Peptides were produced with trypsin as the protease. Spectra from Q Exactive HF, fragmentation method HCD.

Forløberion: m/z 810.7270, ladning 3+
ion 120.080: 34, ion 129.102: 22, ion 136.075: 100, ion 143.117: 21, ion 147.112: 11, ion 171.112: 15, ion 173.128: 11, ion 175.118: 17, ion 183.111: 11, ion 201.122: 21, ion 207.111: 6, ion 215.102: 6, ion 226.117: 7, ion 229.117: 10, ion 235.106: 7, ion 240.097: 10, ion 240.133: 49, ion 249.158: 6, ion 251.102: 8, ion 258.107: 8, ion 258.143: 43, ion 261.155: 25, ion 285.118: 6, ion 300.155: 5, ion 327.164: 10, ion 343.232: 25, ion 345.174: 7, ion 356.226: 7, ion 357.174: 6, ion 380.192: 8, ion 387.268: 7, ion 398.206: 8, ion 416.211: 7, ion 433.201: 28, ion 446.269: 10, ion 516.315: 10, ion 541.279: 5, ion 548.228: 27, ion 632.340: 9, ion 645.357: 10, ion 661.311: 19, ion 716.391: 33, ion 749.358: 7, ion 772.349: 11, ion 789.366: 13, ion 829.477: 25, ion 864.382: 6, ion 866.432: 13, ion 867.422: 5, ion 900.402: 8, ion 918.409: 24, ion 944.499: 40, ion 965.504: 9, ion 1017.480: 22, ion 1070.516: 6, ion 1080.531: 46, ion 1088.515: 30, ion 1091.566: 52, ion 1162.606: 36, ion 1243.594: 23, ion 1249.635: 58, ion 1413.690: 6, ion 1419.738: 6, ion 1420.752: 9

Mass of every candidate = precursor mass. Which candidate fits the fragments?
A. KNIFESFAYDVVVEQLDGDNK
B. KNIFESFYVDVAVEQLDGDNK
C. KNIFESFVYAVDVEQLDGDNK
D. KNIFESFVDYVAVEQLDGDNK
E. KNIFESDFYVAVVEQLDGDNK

D, which is KNIFESFVDYVAVEQLDGDNK.

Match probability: 99%
Annotation: y(1) +K 147.112 | y(2) +N 261.155 | y(4) +GD 433.201 | y(5) +D 548.228 | y(6) +L 661.311 | y(7) +Q 789.366 | y(8) +E 918.409 | y(9) +V 1017.480 | y(10) +A 1088.515 | b(3) +KNI 356.226 | b(5) +FE 632.340 | b(7) +SF 866.432 | b(8) +V 965.504 | b(9) +D 1080.531 | b(10) +Y 1243.594 | b(12) +VA 1413.690 | y(1)-18 129.102 | y(7)-17 772.349 | y(8)-18 900.402 | y(10)-18 1070.516 | b(2)-17 226.117 | int. VA-28 143.117 | int. VA 171.112 | int. SF-28 207.111 | int. VD 215.102 | int. VE 229.117 | int. SF 235.106 | int. EQ-18 240.097 | int. EQ 258.107 | int. AVE 300.155 | int. VEQ 357.174 | imm F 120.080 | imm Y 136.075
Likely co-fragmented peptide: LSGLSAFDIAEELVR [z=2] - y(1) 175.118 | b(2) 201.122 | b(3) 258.143 | y(3) 387.268 | y(5) 645.357 | y(6) 716.391 | y(7) 829.477 | y(8) 944.499 | y(9) 1091.566 | y(10) 1162.606 | y(11) 1249.635 | y(13) 1419.738